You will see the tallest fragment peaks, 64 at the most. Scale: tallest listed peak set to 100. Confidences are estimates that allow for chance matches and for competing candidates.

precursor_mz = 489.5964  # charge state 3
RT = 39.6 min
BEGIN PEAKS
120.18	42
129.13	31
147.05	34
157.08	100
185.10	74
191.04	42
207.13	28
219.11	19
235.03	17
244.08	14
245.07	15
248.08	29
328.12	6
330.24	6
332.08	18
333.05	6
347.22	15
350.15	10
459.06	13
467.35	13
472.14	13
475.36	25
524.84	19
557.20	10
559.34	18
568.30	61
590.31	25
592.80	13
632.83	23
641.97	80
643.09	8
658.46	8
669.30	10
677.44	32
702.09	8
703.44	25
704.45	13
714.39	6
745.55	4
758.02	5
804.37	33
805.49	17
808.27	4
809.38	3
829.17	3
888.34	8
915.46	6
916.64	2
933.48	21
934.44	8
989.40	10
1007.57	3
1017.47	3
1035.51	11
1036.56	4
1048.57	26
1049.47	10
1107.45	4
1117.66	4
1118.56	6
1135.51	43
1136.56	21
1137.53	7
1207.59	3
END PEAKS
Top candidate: LAFSDETLDKVTK
Probability correct: 0.99
PTMs: none; Error: +0.6 ppm; Explained intensity: 74%; Stretches of unproven order: none
Peak assignments: 157.08: a2+ | 641.97: y11++ | 185.10: b2+ | 568.30: y10++ | 1135.51: y10+ | 120.18: imm F | 147.05: y1+ | 804.37: y7+ | 677.44: y12++ | 129.13: y1-H2O+ | 248.08: y2+ | 1048.57: y9+ | 590.31: y5+ | 703.44: y6+ | 475.36: y4+ | 632.83: y11-H2O++ | 933.48: y8+ | 1136.56: y10+ isotope | 524.84: y9++ | 332.08: b3+ or b6++ | 559.34: y10-H2O++ | 805.49: y7+ isotope | 347.22: y3+ | 467.35: y8++ | 704.45: y6+ isotope | 1049.47: y9+ isotope | 350.15: y9+++ | 934.44: y8+ isotope | 330.24: y3-NH3+ | 915.46: y8-H2O+ | 1118.56: y10-NH3+ | 916.64: y8-H2O+ isotope

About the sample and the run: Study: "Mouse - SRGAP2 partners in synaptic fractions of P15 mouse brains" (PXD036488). The sample was prepared from Mus musculus. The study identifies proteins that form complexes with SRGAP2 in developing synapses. Conditions of this sample: strain: Swiss; material: brain synaptic membrane fraction; time: postnatal day 15; extract: co-immunoprecipitation, on-bead tryptic digest. The digest was prepared with trypsin. Measured on Orbitrap Fusion (HCD). Fragments were measured at unit resolution, so match them within 0.5 m/z.